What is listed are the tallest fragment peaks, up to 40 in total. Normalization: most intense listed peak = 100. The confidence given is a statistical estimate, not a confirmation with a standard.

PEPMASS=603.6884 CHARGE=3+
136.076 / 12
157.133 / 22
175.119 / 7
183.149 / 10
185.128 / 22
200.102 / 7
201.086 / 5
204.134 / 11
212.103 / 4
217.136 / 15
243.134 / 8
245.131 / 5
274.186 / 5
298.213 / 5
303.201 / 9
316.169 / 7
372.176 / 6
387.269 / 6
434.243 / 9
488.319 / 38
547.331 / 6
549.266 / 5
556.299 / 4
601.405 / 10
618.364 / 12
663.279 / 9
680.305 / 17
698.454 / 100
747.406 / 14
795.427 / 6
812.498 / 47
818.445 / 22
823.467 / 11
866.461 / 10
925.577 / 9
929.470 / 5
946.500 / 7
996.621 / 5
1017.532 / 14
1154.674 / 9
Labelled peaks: 175.119 is y1 +R, 274.186 is y2 +V, 387.269 is y3 +L, 488.319 is y4 +T, 601.405 is y5 +I, 698.454 is y6 +P, 812.498 is y7 +N, 925.577 is y8 +I, 996.621 is y9 +A, 1154.674 is y11 +GT, 185.128 is b2 +AL, 298.213 is b3 +L, 556.299 is b5 +EE, 795.427 is b8-H2O, 866.461 is b9-H2O, 157.133 is a2, 212.103 is internal-NP, 243.134 is internal-LE, 372.176 is internal-LEE
Interpretation: ALLEEVGTAINPITLVR
How sure: 99%
Alternative assignments: none found
Chemical formula: C81H141N21O25; Calculated monoisotopic mass: 1808.0407 Da; Error: +1.4 ppm; Matched intensity: 61%; Bonds covered: 13 of 16; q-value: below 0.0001; Source protein: Vps41 beta-propeller domain-containing protein (SMACR_07507, A0A8S8ZB61); Protein positions: 1125-1141; Observed mass: 1808.043 Da
Further peaks fit a co-eluting peptide: MLASNYLAQAEALMVGK [z=3] - 204.134 is y2, 245.131 is b2, 303.201 is y3, 316.169 is b3, 434.243 is y4, 618.364 is y6, 680.305 is b6, 747.406 is y7, 818.445 is y8, 946.500 is y9, 1017.532 is y10

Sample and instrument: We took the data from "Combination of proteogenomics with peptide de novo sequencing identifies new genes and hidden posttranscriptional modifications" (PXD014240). Source organism: Sordaria macrospora. Recorded for this sample: strain: R19027 (wild type); genotype: wild type; genome: PRJNA391581; material: mycelium; time: 7 days; medium: BMM liquid medium; method: trypsin digestion, pH 8. Proteolysis: trypsin.